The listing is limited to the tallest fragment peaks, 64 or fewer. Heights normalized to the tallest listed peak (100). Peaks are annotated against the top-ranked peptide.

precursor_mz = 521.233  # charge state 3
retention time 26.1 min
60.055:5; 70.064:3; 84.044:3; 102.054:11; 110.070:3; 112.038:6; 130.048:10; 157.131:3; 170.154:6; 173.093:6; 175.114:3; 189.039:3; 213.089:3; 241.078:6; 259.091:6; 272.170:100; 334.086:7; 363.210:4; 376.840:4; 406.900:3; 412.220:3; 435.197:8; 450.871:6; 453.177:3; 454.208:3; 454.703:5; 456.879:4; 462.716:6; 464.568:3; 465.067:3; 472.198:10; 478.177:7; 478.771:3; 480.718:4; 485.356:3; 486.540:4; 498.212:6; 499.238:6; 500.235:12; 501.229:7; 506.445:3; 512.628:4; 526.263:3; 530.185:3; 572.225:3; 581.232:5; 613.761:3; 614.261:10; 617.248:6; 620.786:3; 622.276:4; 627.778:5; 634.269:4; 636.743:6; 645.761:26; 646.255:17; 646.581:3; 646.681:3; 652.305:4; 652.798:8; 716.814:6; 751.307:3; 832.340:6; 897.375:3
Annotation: {"y2 +PR": 272.170, "y10^2+": 652.305, "y10^3+": 435.197, "y11^2+ +E": 716.814, "b1 +[+42.0106]-S": 130.048, "b2 +E": 259.091, "b10^2+": 645.761, "b2-H2O": 241.078, "b10-H2O^2+": 636.743, "a1": 102.054, "imm P": 70.064, "imm E-H2O": 84.044, "imm H": 110.070}
Proposed sequence: [+42.0106]-SEAEFHEM[+15.9949]RDPR
Confidence: moderate
Other candidates: n/a

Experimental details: The biological source of the sample is Haloferax mediterranei ATCC 33500. Proteins were proteolysed with trypsin. Fragmentation was done with CID.